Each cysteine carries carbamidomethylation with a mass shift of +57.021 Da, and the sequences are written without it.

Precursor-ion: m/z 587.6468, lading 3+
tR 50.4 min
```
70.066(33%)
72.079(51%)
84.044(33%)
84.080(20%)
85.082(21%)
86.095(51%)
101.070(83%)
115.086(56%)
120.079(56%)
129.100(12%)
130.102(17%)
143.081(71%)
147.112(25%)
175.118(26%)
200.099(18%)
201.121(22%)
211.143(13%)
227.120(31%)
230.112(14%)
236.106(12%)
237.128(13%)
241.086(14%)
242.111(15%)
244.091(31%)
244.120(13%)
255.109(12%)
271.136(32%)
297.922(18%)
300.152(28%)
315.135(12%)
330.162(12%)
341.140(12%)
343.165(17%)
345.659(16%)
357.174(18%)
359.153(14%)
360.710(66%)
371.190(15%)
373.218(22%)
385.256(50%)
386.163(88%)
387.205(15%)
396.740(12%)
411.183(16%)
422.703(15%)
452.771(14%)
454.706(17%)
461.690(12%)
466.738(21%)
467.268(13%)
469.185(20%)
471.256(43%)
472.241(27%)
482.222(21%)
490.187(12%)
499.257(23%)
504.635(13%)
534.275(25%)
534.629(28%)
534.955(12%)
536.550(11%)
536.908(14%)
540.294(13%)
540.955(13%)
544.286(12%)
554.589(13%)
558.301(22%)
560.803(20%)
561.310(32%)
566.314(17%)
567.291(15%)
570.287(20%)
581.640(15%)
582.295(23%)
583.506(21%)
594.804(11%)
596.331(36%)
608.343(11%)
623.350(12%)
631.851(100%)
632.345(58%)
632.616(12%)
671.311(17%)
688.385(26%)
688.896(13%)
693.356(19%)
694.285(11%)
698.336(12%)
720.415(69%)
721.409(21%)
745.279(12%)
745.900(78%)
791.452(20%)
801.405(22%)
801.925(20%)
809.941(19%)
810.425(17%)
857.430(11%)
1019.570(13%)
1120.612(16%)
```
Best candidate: AAQDIAATDLAPTHPIR, 0.99
Modified residues: none
Calculated mass: 1759.9217 Da
Error: -1.8 ppm
Intensity explained: 51%
Order not shown by the fragments: T13-H14, P15-I16
Interpreted peaks: 175.12 -> y1; 385.26 -> y3; 623.35 -> y5; 720.42 -> y6; 360.71 -> y6++; 791.45 -> y7; 452.77 -> y8++; 1019.57 -> y9; 1120.61 -> y10; 560.80 -> y10++; 596.33 -> y11++; 631.85 -> y12++; 688.39 -> y13++; 745.90 -> y14++; 809.94 -> y15++; 143.08 -> b2; 271.14 -> b3; 386.16 -> b4; 499.26 -> b5; 570.29 -> b6; 801.41 -> y15-NH3++; 482.22 -> b5-NH3; 115.09 -> a2; 471.26 -> a5; 581.64 -> precursor-H2O+++; 211.14 -> int PI; 244.09 -> int QD; 357.17 -> int QDI; 359.15 -> int AATD; 371.19 -> int DIAA; 70.07 -> imm(P); 84.04 -> imm(Q-NH3); 86.10 -> imm(L/I); 101.07 -> imm(Q)

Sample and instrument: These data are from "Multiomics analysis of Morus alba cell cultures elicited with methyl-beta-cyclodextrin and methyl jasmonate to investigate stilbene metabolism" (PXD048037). The biological material was derived from Morus alba. Digestion enzyme: trypsin. Which instrument and fragmentation? 6550 iFunnel Q-TOF LC/MS and CID.